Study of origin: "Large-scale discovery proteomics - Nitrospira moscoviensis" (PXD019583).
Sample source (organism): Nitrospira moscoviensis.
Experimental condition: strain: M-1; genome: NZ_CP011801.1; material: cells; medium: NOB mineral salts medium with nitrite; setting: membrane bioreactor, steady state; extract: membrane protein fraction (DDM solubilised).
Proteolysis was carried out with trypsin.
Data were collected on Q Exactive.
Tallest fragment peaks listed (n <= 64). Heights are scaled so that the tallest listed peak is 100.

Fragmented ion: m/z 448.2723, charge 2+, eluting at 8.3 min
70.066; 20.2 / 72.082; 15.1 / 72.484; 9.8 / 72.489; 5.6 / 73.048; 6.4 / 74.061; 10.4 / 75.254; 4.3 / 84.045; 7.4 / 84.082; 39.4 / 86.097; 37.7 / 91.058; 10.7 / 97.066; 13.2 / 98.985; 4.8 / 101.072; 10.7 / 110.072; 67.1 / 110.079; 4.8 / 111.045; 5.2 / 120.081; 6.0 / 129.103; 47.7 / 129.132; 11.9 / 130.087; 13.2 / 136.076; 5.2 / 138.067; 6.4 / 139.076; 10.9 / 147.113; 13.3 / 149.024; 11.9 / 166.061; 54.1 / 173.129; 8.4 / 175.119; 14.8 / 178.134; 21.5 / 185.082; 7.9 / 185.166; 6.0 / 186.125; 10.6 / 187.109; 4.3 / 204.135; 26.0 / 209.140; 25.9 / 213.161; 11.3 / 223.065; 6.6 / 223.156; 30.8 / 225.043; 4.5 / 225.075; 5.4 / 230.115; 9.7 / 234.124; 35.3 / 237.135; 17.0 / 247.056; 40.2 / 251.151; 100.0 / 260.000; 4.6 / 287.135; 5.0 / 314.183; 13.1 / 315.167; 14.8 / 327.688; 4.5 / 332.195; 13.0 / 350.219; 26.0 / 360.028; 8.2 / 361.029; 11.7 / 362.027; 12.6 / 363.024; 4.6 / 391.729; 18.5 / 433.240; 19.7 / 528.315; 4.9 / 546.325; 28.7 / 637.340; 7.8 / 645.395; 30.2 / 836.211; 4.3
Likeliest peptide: LHVLTQGK - secure, 99%
Formula: C40H70N12O11
Share of listed intensity explained: 63%
Cleavages seen: 7 of 7
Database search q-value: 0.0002
Observed mass: 894.530 Da
Residues whose order the peaks leave open: none
Peak labels: 251.151 [b2], 110.072 [Imm-H], 129.103 [y1-H2O], 84.082 [Imm-K-NH3], 86.097 [Imm-L/I], 223.156 [a2], 645.395 [y6], 546.325 [y5], 350.219 [b3], 204.135 [y2], 209.140 [int. HV-CO], 433.240 [y4], 391.729 [y7^2], 237.135 [int. HV], 72.082 [Imm-V], 315.167 [y3-NH3], 147.113 [y1], 130.087 [y1-NH3], 314.183 [y3-H2O], 332.195 [y3], 213.161 [int. VL], 101.072 [Imm-Q], 186.125 [y2-H2O], 74.061 [Imm-T], 230.115 [int. TQ], 84.045 [Imm-Q-NH3], 185.166 [int. VL-CO], 287.135 [int. TQG], 528.315 [y5-H2O], 187.109 [y2-NH3]